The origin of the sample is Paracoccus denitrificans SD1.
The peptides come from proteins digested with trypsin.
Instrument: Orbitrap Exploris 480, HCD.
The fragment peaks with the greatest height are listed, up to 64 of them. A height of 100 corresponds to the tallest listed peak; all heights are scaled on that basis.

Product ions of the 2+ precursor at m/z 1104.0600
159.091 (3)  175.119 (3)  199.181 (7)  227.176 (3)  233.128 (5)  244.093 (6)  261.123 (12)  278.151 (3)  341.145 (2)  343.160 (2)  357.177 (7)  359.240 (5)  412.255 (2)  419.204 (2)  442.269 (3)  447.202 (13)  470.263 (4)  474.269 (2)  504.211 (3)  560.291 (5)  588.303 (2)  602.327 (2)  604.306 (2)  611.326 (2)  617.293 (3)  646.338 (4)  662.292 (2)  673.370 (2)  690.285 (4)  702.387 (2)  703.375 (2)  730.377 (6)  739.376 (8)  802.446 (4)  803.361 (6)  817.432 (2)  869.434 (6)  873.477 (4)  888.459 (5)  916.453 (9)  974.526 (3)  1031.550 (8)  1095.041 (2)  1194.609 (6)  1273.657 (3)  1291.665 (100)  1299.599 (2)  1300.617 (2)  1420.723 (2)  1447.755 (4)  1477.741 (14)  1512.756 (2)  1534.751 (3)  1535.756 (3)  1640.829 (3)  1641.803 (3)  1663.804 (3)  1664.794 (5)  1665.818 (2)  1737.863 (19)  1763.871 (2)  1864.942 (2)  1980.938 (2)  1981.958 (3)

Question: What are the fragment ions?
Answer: y12 (1291.665) | y15 (1737.863) | y13 (1477.741) | internal PYW (447.202) | internal PY (261.123) | b8 (916.453) | y10 (1031.550) | y13^2 (739.376) | internal LQD (357.177) | a2 (199.181) | internal QD (244.093) | b7 (730.377) | y11 (1194.609) | y15^2 (869.434) | internal PY-CO (233.128) | y3 (359.240) | a8 (888.459) | b5 (470.263) | y12^2 (646.338) | y8 (873.477) | y7 (802.446) | b2 (227.176) | y12-H2O (1273.657) | y14 (1640.829) | immonium W (159.091) | y18+i (1981.958) | y9 (974.526) | a5 (442.269) | y1 (175.119) | y5 (602.327) | y4 (474.269) | a7 (702.387) | y18 (1980.938) | p-H2O^2 (1095.041) | internal GGEP (341.145)

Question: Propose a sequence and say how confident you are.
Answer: LIGGEPYWPYGTASLQDLAR (very high)